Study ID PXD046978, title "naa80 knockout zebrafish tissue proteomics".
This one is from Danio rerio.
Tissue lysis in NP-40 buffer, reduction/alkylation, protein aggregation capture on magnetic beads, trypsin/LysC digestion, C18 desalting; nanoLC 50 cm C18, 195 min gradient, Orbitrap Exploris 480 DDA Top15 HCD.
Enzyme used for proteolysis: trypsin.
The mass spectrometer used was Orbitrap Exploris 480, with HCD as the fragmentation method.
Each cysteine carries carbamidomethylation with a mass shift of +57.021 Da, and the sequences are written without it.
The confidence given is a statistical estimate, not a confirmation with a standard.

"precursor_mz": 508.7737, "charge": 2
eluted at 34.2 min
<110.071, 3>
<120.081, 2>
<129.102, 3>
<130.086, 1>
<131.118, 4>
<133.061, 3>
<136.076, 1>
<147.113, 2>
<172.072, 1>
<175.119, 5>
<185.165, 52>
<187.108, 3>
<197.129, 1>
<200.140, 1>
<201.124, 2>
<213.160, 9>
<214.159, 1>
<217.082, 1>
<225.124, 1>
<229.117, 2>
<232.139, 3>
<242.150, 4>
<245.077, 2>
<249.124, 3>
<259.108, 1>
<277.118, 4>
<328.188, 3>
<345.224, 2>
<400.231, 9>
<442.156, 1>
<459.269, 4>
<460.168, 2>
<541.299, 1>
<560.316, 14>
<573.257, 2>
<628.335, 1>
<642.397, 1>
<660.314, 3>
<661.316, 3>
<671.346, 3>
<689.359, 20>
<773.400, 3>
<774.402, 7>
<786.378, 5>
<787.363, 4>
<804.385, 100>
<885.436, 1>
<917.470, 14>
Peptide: VIDETNIGR (prob. 0.99)
Calculated monoisotopic mass: 1015.5298 Da | Bonds covered: 8 of 8 | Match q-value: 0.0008 | Protein match: Keratin, type I cytoskeletal 18b (krt18b, Q6PHE4) | Taxon: Danio rerio | Neutral mass: 1015.533 Da | Residues whose order the peaks leave open: none
Marked peaks: y1 175.119 | y2 232.139 | y3 345.224 | y4 459.269 | y5 560.316 | y6 689.359 | y7 804.385 | y8 917.470 | b2 213.160 | b3 328.188 | y6-H2O 671.346 | y7-H2O 786.378 | y7-NH3 787.363 | a2 185.165 | internal ID-CO 201.124 | internal DE-CO 217.082 | internal ID 229.117 | internal DE 245.077 | internal DETN 460.168